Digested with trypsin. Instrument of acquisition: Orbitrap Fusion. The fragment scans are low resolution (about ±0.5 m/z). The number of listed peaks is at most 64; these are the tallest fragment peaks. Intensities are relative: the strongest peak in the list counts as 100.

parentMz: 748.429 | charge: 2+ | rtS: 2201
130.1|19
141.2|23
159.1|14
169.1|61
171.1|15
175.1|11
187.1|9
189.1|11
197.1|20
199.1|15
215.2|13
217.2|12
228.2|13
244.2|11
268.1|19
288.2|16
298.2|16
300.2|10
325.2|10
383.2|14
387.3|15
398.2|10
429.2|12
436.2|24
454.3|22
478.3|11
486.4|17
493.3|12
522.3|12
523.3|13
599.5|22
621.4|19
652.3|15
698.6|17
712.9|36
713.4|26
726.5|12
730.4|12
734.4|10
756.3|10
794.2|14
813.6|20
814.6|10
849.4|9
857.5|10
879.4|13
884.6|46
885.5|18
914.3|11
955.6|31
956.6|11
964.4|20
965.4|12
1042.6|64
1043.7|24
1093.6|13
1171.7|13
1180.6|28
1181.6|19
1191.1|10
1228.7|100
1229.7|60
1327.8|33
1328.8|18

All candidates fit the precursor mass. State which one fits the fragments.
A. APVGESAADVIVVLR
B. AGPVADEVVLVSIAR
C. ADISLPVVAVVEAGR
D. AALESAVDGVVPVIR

Pick A, APVGESAADVIVVLR. Matches (b and y ions) = 20 for A, 6 for B, 6 for C and 5 for D.

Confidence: 0.99
Annotated peaks: 141.2 -> a2 | 169.1 -> b2 | 175.1 -> y1 | 268.1 -> b3 | 288.2 -> y2 | 325.2 -> b4 | 387.3 -> y3 | 436.2 -> b5-H2O | 454.3 -> b5 | 486.4 -> y4 | 523.3 -> b6-H2O | 599.5 -> y5 | 698.6 -> y6 | 712.9 -> y14^2 | 813.6 -> y7 | 814.6 -> y7+i | 879.4 -> b10-H2O | 884.6 -> y8 | 885.5 -> y8+i | 955.6 -> y9 | 956.6 -> y9+i | 1042.6 -> y10 | 1043.7 -> y10+i | 1171.7 -> y11 | 1228.7 -> y12 | 1229.7 -> y12+i | 1327.8 -> y13 | 1328.8 -> y13+i